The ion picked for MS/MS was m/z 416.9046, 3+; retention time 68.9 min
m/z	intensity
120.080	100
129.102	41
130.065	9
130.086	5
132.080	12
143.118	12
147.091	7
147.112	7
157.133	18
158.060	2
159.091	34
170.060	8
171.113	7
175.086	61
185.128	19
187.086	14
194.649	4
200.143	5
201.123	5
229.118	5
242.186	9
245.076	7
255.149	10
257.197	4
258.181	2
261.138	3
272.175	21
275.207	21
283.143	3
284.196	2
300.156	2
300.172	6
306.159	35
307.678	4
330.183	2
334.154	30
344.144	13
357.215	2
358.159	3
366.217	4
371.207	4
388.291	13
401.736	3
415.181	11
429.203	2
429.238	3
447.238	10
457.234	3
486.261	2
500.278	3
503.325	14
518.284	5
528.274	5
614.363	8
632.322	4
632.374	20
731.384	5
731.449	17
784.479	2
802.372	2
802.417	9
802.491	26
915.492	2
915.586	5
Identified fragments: 147.112 [y1], 275.207 [y2], 388.291 [y3], 194.649 [y3²⁺], 366.217 [y6²⁺], 401.736 [y7²⁺], 334.154 [b2], 447.238 [b3], 129.102 [y1-H2O], 130.086 [y1-NH3], 257.197 [y2-H2O], 258.181 [y2-NH3], 307.678 [y5-H2O²⁺], 357.215 [y6-H2O²⁺], 306.159 [a2], 284.196 [int. LAV], 300.156 [int. AVE], 344.144 [int. VED], 358.159 [int. EDL], 371.207 [int. WLA], 415.181 [int. AVED], 120.080 [immonium F], 159.091 [immonium W]
Interpretation: FWLAVEDLKK [0.70]; alternatively FWLAVQ(+0.98)DLKK [0.20]
More than one sequence is compatible with the scan.

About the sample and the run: The sample material stems from Homo sapiens. Conditions of this sample: clinical group: histologically normal; time: adult; material: frontal cortex; extract: basic reversed-phase peptide fractionation; method: basic reversed-phase fractionation, LTQ Orbitrap Elite; fraction: 24. The protease used was trypsin. The technique used to fragment the peptides was HCD.